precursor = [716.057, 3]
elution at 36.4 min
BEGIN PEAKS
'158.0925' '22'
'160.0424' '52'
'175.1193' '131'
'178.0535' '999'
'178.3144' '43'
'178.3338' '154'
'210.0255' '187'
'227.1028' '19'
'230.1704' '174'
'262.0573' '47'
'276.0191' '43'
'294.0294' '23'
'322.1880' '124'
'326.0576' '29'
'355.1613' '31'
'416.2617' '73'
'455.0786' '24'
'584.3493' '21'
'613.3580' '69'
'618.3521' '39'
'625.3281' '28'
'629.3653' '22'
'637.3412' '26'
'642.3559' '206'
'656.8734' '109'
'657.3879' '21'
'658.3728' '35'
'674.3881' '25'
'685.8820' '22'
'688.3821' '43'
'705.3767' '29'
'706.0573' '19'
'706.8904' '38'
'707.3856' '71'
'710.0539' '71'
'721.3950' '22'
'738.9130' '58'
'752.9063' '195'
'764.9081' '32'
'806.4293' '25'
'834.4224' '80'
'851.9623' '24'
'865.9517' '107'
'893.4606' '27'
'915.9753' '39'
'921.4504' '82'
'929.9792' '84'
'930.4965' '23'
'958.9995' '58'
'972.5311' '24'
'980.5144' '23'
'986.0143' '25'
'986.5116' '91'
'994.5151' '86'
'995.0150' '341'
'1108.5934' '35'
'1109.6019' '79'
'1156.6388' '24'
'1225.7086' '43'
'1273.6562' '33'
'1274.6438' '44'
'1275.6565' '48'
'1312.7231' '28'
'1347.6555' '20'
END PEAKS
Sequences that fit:
#1 [Acetyl]-MSK[TMT6plex]SESPK[TMT6plex]EPEQLR - very strong
Neutral mass: 2145.149 Da
Residues whose order the peaks leave open: P7-K8, P10-E11
Annotated peaks: y(1)-NH3 at 158.0925; y(1) at 175.1193; cleaved tag at 230.1704; int PEQ at 355.1613; y(3) at 416.2617; y(8)++ at 613.3580; b(3) at 618.3521; y(5)-NH3 at 625.3281; y(12)+++ at 629.3653; y(5) at 642.3559; y(9)++ at 656.8734; y(13)+++ at 658.3728; b(8)++ at 688.3821; b(4) at 705.3767; p-H2O+++ at 710.0539; y(10)++ at 721.3950; b(9)++ at 752.9063; y(11)++ at 764.9081; a(5) at 806.4293; b(5) at 834.4224; b(11)++ at 865.9517; a(6) at 893.4606; b(6) at 921.4504; b(12)++ at 929.9792; b(13)++ at 986.5116; y(8) at 1225.7086; y(9) at 1312.7231

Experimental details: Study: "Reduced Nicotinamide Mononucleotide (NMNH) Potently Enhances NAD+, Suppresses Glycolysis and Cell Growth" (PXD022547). The material is from Homo sapiens. Sample details: material: cultured cells. Digestion: trypsin. MS instrument: Orbitrap Fusion Lumos | fragmentation: HCD.